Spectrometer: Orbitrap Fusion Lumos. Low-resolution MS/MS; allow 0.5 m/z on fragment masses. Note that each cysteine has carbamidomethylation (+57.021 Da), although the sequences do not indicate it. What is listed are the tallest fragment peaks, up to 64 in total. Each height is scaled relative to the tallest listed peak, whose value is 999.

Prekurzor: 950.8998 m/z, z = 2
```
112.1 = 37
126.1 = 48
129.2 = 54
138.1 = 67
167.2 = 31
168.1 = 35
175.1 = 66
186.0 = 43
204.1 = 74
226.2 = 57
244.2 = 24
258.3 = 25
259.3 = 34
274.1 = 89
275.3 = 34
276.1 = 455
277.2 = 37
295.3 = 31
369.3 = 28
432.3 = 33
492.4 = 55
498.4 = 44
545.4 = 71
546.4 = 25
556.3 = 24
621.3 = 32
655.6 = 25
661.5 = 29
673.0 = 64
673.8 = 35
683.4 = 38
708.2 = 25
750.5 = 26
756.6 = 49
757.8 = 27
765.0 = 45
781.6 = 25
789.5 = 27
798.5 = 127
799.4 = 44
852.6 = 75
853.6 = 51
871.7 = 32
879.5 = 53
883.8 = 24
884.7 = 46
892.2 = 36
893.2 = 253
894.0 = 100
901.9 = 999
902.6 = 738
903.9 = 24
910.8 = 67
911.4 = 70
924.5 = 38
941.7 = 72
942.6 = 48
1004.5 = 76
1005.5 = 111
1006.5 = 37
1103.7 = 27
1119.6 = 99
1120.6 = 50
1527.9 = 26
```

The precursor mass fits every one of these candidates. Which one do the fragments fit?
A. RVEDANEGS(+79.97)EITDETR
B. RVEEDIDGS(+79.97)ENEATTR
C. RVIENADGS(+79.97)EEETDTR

RVIENADGS(+79.97)EEETDTR, choice C. Series b and y, matched ions: 4 for A, 2 for B and 11 for C.

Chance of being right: 98%
Matched peaks:
| m/z | ion |
|---|---|
| 175.1 | y1 |
| 276.1 | y2 |
| 492.4 | y4 |
| 621.3 | y5 |
| 750.5 | y6 |
| 879.5 | y7 |
| 1103.7 | y9 |
| 369.3 | b3 |
| 498.4 | b4 |
| 683.4 | b6 |
| 798.5 | b7 |
| 258.3 | y2-H2O |
| 259.3 | y2-NH3 |
| 781.6 | b7-NH3 |
| 924.5 | b9-H3PO4 |
| 1004.5 | b9-H2O |
| 1527.9 | b14-H3PO4 |
| 129.2 | a1 |
| 655.6 | a6 |
| 1005.5 | y9-H3PO4 or b9-NH3 |
| 901.9 | p-H3PO4^2 |
| 799.4 | b7 13C |